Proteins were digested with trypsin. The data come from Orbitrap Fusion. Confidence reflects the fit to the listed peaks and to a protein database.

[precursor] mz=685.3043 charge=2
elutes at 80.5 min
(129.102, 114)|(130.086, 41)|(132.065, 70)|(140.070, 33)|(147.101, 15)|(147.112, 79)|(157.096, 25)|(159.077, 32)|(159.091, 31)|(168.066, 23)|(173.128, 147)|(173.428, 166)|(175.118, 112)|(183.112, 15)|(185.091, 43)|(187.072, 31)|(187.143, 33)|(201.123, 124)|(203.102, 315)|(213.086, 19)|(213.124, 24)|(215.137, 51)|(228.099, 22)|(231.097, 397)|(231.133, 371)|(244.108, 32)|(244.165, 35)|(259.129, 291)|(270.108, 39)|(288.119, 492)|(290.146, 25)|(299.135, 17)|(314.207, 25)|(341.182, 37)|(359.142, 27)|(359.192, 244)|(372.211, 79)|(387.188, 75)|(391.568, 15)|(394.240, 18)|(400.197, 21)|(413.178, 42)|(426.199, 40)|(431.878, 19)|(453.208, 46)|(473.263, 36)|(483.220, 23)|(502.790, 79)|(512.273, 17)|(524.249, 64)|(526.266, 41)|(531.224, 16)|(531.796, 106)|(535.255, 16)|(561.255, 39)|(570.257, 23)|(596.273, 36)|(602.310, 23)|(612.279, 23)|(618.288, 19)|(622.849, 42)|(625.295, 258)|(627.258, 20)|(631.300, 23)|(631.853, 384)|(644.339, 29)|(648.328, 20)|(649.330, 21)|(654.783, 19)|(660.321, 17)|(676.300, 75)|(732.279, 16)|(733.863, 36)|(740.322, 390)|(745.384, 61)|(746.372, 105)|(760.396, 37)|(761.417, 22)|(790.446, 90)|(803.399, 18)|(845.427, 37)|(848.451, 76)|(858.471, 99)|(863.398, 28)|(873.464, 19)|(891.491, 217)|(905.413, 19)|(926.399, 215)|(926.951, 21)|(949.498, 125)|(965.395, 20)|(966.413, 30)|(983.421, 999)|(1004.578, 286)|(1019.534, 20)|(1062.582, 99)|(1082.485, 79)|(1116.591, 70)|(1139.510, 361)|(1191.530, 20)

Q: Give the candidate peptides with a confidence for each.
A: {"TEGVGWDTAYDR": "99%"}

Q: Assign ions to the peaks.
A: 129.10 -> int(GV-CO), 157.10 -> int(GV), 159.08 -> int(EG-CO), 159.09 -> imm W, 175.12 -> y1, 187.07 -> int(EG), 203.10 -> a2, 213.09 -> b2-H2O, 231.10 -> b2, 244.11 -> int(GW), 270.11 -> b3-H2O, 288.12 -> b3, 290.15 -> y2, 359.19 -> a4, 387.19 -> b4, 400.20 -> int(GVGW), 426.20 -> b5-H2O, 453.21 -> y3, 524.25 -> y4, 561.26 -> y10-H2O++, 570.26 -> y10++, 612.28 -> b6-H2O, 625.30 -> y5, 676.30 -> prec-H2O++, 740.32 -> y6, 926.40 -> y7, 983.42 -> y8, 1082.49 -> y9, 1139.51 -> y10

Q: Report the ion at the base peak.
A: The ion at m/z 983.421 is y8, corresponding to the last 8 residues (GWDTAYDR), charge 1+.

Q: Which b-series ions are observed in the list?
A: b2, b3 and b4.

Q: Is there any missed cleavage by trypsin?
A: It has none.

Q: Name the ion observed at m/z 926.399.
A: That peak, m/z 926.399, is y7: the last 7 residues (WDTAYDR), charge 1+.